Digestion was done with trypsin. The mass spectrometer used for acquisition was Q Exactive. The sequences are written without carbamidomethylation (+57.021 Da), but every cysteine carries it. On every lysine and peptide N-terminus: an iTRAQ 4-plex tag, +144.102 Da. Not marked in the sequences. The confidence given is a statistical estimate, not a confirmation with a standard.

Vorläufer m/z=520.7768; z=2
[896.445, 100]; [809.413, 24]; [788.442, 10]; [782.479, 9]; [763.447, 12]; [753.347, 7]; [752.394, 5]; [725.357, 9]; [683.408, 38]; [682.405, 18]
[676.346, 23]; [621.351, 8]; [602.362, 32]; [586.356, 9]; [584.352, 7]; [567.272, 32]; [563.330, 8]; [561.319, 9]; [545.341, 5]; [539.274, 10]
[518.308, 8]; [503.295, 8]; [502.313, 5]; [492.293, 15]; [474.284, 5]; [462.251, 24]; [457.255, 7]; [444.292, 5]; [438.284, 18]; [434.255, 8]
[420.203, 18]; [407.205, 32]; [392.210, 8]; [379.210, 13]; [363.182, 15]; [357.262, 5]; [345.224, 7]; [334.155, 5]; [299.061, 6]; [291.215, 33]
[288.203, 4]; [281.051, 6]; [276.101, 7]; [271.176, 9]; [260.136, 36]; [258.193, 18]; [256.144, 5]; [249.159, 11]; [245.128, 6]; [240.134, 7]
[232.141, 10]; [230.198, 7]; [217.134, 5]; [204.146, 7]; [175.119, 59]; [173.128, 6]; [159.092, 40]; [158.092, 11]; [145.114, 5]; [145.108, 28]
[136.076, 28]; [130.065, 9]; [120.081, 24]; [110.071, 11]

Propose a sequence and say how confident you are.
SGMFWLR
Assignment confidence: very high, 99%

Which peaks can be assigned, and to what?
120.081: Imm-F
145.108: whole tag
158.092: y_1-NH3
159.092: Imm-W
175.119: y_1
204.146: a_1
232.141: b_1
271.176: y_2-NH3
288.203: y_2
392.210: a_3
420.203: b_3
457.255: y_3-NH3
474.284: y_3
539.274: a_4
567.272: b_4
621.351: y_4
725.357: a_5
752.394: y_5
753.347: b_5
809.413: y_6

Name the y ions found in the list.
y1, y2, y3, y4, y5 and y6.